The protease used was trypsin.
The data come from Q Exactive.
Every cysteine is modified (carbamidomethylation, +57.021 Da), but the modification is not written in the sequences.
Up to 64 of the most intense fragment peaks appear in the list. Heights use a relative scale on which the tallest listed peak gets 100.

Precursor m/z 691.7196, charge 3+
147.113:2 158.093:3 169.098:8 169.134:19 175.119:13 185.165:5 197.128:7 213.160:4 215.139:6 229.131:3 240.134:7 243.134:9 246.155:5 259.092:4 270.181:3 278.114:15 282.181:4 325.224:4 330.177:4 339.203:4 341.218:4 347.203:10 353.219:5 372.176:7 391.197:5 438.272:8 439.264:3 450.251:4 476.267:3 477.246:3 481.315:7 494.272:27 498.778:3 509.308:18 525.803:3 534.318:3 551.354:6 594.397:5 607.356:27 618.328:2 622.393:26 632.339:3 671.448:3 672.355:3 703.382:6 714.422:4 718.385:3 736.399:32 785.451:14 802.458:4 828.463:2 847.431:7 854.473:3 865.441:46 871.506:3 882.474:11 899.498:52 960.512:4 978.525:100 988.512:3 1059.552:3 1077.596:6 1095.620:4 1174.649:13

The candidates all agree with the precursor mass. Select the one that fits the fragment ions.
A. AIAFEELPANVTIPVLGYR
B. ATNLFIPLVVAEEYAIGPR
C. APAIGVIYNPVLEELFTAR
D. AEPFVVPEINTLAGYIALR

(C)
Count the b and y ions that match: 3 for A, 1 for B, 18 for C and 1 for D.

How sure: firm, 99%
Interpreted peaks: 158.09 y1-NH3; 169.10 b2; 169.13 PV-CO internal; 175.12 y1; 185.17 VI-CO internal; 197.13 PV internal; 213.16 VI internal; 215.14 LE-CO internal; 229.13 y2-NH3; 240.13 b3; 243.13 LE internal; 246.16 y2; 259.09 EE internal; 270.18 IGV internal; 278.11 YN internal; 282.18 PAI internal; 325.22 a4; 330.18 y3-NH3; 339.20 PAIG internal; 341.22 AIGV internal; 347.20 y3; 353.22 b4; 372.18 LEE internal; 391.20 IYN internal; 438.27 PAIGV internal; 477.25 y4-NH3; 481.32 a6; 494.27 y4; 509.31 b6; 551.35 PAIGVI internal; 594.40 a7; 607.36 y5; 622.39 b7; 718.39 y6-H2O; 736.40 y6; 785.45 b8; 847.43 y7-H2O; 865.44 y7; 871.51 a9; 882.47 b9-NH3; 899.50 b9; 960.51 y8-H2O; 978.53 y8; 1077.60 y9; 1095.62 b11; 1174.65 y10